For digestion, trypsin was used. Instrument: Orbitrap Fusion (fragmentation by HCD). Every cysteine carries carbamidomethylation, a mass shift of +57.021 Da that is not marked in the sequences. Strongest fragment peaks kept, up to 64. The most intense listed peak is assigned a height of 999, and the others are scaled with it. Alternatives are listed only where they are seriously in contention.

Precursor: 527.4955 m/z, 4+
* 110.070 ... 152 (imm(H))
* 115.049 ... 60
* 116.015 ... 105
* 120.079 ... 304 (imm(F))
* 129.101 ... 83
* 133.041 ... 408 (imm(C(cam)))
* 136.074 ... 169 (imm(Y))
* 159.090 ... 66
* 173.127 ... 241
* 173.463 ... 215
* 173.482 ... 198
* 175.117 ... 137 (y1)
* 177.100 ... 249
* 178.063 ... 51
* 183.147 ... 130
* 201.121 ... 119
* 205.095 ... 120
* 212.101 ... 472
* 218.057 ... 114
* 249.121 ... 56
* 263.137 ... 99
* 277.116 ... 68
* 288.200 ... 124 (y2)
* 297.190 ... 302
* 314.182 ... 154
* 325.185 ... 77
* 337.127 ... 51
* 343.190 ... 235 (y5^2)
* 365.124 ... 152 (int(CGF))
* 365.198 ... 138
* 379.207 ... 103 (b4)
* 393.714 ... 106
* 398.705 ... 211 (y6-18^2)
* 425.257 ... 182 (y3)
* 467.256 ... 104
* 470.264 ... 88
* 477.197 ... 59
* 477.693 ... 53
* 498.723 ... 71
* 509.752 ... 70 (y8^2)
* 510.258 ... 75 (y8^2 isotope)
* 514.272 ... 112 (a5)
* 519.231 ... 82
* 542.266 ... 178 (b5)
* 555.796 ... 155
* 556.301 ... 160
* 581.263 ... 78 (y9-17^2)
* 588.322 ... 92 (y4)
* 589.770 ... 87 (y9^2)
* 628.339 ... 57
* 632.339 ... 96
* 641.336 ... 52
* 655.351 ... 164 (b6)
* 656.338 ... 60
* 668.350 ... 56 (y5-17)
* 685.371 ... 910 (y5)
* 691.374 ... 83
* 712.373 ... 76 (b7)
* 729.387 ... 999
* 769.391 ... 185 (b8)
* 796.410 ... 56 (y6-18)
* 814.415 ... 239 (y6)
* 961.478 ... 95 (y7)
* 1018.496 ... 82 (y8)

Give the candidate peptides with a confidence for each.
AGIHYIGGCCGFEPYHIR
Match probability: 0.99

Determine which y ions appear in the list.
y1, y2, y3, y4, y5, y6, y7, y8 and y9.